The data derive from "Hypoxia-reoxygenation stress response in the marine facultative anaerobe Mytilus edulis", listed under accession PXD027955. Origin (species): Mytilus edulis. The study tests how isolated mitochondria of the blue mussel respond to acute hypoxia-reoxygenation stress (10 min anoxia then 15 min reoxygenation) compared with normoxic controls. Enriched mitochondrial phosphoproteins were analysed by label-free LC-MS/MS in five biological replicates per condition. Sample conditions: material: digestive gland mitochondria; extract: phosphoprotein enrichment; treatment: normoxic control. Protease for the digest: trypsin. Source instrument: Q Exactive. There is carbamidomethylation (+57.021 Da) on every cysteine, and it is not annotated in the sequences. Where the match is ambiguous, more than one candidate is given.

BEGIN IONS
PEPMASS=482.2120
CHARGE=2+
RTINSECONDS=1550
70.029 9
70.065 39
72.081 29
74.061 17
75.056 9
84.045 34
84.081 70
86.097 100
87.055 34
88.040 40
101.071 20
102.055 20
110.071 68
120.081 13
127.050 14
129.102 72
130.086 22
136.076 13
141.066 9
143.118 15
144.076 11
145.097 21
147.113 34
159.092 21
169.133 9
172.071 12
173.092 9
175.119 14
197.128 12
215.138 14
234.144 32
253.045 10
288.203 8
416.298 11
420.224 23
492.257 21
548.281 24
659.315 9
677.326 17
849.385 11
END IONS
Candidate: NGDEGAWSK (prob. 99%)
PTMs: none
Error: +0.1 ppm
Explained intensity: 49%
Taxon: Mytilus edulis
Measured neutral mass: 962.409 Da
Order taken from the database: N1-G2, G5-A6
Interpreted peaks: 129.102 -> y1-H2O; 84.081 -> Imm-K-NH3; 88.040 -> Imm-D; 84.045 -> Imm-E-H2O; 147.113 -> y1; 87.055 -> a1; 234.144 -> y2; 548.281 -> y5; 420.224 -> y3; 130.086 -> y1-NH3; 159.092 -> Imm-W; 102.055 -> Imm-E; 677.326 -> y6; 172.071 -> b2; 144.076 -> a2; 659.315 -> y6-H2O